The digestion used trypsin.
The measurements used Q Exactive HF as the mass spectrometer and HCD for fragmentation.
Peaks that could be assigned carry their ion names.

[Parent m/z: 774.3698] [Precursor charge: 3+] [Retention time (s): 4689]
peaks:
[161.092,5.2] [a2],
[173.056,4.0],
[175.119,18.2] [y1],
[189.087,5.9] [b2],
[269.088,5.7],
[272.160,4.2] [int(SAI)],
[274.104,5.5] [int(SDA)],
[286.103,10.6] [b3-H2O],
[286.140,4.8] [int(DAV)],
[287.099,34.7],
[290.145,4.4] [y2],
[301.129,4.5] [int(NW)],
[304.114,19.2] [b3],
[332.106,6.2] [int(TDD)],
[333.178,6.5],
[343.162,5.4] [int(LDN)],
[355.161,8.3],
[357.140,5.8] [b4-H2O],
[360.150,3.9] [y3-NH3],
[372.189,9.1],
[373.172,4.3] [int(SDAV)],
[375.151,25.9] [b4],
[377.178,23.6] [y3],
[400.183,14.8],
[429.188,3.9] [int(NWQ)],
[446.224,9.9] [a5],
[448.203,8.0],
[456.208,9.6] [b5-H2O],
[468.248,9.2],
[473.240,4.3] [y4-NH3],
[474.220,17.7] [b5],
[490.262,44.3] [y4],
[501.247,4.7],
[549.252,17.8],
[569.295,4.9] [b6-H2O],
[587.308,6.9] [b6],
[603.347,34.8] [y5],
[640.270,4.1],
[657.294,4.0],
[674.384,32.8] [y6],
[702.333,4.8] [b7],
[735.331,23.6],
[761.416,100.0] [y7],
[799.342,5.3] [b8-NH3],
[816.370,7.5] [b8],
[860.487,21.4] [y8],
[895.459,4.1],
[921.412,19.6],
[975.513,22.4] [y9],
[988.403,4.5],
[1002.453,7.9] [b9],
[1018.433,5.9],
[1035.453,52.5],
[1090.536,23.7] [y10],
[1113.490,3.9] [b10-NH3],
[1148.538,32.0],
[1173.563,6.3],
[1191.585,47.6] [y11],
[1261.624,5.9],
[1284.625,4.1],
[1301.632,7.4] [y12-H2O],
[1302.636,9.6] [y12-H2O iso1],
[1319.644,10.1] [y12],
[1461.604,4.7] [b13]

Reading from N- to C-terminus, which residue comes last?
Arginine [R].

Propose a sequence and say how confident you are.
TSDAVLDNWQTDDVSAILSDR, probability 99%

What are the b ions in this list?
b2, b3, b4, b5, b6, b7, b8, b9 and b13.

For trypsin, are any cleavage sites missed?
The peptide contains none.

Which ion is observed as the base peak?
The peak at m/z 761.416 is assigned to y7, which represents the last 7 residues (SAILSDR), charge 1+.